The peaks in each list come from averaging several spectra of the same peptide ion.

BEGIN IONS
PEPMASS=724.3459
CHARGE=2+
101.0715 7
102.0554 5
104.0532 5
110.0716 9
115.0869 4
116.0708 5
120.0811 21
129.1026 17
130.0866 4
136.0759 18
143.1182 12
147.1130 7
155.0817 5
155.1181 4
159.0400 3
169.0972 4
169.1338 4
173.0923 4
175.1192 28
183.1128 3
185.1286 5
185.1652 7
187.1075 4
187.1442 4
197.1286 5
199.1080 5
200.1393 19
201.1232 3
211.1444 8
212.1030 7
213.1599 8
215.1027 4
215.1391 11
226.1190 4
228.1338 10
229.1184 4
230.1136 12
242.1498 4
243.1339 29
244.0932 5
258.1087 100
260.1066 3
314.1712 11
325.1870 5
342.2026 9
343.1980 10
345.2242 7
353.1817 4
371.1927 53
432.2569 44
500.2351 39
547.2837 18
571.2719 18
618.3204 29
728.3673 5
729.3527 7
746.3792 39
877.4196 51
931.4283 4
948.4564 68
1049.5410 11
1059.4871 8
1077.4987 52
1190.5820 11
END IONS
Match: (+43.01)-DVLEAMQADSGIR
How sure: 99%
Chemical formula: C58H98N18O23S; Theoretical neutral mass: 1446.6773 Da; Matched intensity: 76%; From protein: Glycerol kinase (glpK, P0A6F3); Residues: 391-403; Organism: Escherichia coli; Residues the ladder does not order: G11-I12
Interpreted peaks: {"175.1192": "y1", "345.2242": "y3", "432.2569": "y4", "547.2837": "y5", "618.3204": "y6", "746.3792": "y7", "877.4196": "y8", "948.4564": "y9", "1077.4987": "y10", "1190.5820": "y11", "159.0400": "b1", "258.1087": "b2", "371.1927": "b3", "500.2351": "b4", "571.2719": "b5", "728.3673": "y7-H2O", "729.3527": "y7-NH3", "931.4283": "y9-NH3", "1059.4871": "y10-H2O", "353.1817": "b3-H2O", "230.1136": "a2", "343.1980": "a3", "185.1652": "VL-CO internal", "213.1599": "VL internal", "215.1391": "LE-CO internal", "243.1339": "LE internal", "260.1066": "MQ internal", "314.1712": "LEA internal", "342.2026": "VLE internal", "101.0715": "imm. Q", "102.0554": "imm. E", "104.0532": "imm. M"}

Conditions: Sample species: Escherichia coli. The method of fragmentation was HCD.